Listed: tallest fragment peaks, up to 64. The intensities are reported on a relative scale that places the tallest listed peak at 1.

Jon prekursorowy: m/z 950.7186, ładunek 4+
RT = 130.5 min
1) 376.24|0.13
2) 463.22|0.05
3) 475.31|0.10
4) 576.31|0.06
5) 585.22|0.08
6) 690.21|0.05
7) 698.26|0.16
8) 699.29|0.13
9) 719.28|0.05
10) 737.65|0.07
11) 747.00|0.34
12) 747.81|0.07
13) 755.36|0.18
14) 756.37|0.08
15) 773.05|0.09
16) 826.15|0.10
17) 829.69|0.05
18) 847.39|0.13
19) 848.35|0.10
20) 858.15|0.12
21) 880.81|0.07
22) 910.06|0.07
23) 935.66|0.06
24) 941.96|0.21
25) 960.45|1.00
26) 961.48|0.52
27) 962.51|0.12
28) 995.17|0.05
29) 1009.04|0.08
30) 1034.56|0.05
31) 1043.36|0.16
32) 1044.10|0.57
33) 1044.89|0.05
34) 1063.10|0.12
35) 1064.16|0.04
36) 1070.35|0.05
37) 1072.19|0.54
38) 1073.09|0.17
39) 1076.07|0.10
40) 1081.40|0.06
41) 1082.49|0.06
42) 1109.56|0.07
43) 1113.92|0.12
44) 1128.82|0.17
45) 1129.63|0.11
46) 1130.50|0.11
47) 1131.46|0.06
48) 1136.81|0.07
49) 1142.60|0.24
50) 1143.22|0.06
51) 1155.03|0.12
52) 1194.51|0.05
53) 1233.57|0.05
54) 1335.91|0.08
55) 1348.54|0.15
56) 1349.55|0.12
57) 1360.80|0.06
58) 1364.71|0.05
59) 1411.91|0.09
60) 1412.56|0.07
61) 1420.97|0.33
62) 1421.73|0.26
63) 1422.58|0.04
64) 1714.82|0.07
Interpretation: [TMT6plex]-GFP[Oxidation]GDAGLP[Oxidation]GPP[Oxidation]GFLGPP[Oxidation]GPAGTP[Oxidation]GQIDC[Carbamidomethyl]DTDVK[TMT6plex] (60%)
Fragment assignments:
376.24  y1 +K[TMT6plex]
475.31  y2 +V
1081.40  y7
1194.51  y8 +I
747.00  y11^2 +P[Oxidation]GQ
826.15  y13^2 +GT
910.06  y15^2 +PA
995.17  y17^2 +P[Oxidation]G
1043.36  y18^2 +P
1072.19  y19^2 +G
1128.82  y20^2 +L
1335.91  y24^2
1420.97  y26^2 +P[Oxidation]G
719.28  b5
847.39  b7 +AG
960.45  b8 +L
1130.50  b10 +P[Oxidation]G
773.05  b14^2
1714.82  b16 +LG
858.15  b16^2
1155.03  b23^2
1034.56  y18-18^2
1063.10  y19-18^2
576.31  a4
961.48  b8 M+1
1131.46  b10 M+1

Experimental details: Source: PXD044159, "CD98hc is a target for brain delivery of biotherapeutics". The sample originates from Homo sapiens. Proteins were cut into peptides with trypsin. Recorded with CID fragmentation (instrument: Orbitrap Fusion). Low-resolution MS/MS; allow 0.5 m/z on fragment masses.